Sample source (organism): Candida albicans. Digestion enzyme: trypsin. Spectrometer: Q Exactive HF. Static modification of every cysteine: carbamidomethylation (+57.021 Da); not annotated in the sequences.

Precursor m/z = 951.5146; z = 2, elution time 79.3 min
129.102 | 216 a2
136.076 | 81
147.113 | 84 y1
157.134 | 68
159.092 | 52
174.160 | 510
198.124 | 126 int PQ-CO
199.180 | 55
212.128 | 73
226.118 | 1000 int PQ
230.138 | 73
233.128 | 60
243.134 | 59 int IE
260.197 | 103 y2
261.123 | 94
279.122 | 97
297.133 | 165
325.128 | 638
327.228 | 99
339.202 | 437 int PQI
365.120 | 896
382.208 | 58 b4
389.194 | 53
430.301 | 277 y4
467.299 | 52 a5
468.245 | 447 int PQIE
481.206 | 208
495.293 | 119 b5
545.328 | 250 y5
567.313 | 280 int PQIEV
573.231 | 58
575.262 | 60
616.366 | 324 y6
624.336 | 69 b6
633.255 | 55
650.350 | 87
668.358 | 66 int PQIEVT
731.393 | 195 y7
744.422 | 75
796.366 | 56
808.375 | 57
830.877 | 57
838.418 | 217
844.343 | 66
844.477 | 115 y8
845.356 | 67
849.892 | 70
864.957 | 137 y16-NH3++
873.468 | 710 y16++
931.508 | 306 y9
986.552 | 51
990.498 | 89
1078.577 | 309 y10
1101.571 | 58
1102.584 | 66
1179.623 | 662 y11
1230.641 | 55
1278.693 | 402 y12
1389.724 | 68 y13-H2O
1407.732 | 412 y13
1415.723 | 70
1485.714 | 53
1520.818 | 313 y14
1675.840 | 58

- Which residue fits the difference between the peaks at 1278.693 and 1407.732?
  The gap is 129.039, which matches glutamate (E), residue mass 129.043.

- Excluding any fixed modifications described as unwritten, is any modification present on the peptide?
  Yes, modified as follows: deamidation on N14.

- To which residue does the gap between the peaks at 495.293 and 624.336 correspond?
  Gap: 129.043 | Match: glutamate (E) | Residue mass: 129.043

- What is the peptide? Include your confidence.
  GVPQIEVTFSLDAN[Deamidated]GILK - confident, 99%

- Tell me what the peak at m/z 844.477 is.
  Peak at m/z 844.477, assigned y8: the last 8 residues (LDANGILK), charge 1+.

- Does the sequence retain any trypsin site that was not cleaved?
  None.